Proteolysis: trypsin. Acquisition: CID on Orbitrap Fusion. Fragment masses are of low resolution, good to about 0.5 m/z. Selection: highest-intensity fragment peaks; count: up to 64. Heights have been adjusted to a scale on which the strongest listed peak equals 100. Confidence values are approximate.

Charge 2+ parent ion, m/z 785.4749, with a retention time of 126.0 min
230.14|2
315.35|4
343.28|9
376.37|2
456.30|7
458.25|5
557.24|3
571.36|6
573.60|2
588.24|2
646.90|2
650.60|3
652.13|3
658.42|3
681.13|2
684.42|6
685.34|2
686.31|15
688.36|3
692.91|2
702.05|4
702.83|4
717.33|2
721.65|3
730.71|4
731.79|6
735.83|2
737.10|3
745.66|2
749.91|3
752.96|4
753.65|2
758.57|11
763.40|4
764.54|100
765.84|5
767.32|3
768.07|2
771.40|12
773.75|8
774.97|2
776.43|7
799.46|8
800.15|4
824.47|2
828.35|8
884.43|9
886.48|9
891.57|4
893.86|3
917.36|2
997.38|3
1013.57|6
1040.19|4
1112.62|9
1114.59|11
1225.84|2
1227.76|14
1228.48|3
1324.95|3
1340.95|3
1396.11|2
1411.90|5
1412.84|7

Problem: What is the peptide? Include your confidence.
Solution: (tmt)-LLTEISPELVAR (prob. 99%)

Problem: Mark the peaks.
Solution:
686.31,b(4)
1227.76,y(11)
771.40,y(7)
1114.59,y(10)
886.48,b(6)
1112.62,b(8)
343.28,b(1)
884.43,y(8)
799.46,b(5)
456.30,b(2)
776.43,precursor-H2O(2+)
1013.57,y(9)
684.42,y(6)
458.25,y(4)
315.35,a(1)
658.42,a(4)
685.34,y(6) M+1

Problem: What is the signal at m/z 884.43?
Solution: Ion: y(8). m/z: 884.43. Corresponds to the last 8 residues (ISPELVAR), charge 1+.

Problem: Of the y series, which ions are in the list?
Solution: y4, y6, y7, y8, y9, y10 and y11.

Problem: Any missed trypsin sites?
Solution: Zero missed sites.

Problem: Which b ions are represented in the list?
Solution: b1, b2, b4, b5, b6 and b8.